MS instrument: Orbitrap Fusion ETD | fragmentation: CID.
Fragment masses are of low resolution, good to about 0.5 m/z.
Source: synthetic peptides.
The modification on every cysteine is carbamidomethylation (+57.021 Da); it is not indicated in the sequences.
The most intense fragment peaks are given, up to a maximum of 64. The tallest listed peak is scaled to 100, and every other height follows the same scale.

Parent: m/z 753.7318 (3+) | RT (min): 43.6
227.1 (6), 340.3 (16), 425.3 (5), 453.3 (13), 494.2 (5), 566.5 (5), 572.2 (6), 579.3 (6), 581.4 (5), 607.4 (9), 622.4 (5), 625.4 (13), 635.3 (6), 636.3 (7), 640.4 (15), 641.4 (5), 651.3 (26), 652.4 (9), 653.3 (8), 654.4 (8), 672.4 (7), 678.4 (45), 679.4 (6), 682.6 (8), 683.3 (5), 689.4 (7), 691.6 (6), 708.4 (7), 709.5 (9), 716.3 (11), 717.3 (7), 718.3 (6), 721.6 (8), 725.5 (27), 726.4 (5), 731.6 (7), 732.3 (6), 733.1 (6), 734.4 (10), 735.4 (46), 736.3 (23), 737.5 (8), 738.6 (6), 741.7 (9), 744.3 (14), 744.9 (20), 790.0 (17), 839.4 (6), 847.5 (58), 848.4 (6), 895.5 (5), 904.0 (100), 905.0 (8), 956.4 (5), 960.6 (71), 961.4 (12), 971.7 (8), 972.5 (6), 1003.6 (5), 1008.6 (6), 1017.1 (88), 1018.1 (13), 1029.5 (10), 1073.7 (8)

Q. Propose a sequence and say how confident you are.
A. {"ILLLIDNCSAHNMLPHLER": 0.99}

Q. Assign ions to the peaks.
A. [(651.3, "y(5)"), (895.5, "y(7) +ML"), (733.1, "y(12)++"), (790.0, "y(13)++ +N"), (847.5, "y(14)++ +D"), (904.0, "y(15)++ +I"), (960.6, "y(16)++ +L"), (1017.1, "y(17)++ +L"), (678.4, "y(17)+++"), (1073.7, "y(18)++ +L"), (716.3, "y(18)+++"), (227.1, "b(2) +IL"), (340.3, "b(3) +L"), (453.3, "b(4) +L"), (566.5, "b(5) +I"), (652.4, "y(5) isotope")]

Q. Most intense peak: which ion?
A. Peak m/z 904.0 -> y(15)++: the last 15 residues (IDNCSAHNMLPHLER), charge 2+.

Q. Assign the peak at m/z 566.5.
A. What appears at m/z 566.5 is b(5), namely the first 5 residues (ILLLI), charge 1+.

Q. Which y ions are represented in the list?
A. y5, y7, y12, y13, y14, y15, y16, y17 and y18.

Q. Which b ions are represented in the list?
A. b2, b3, b4 and b5.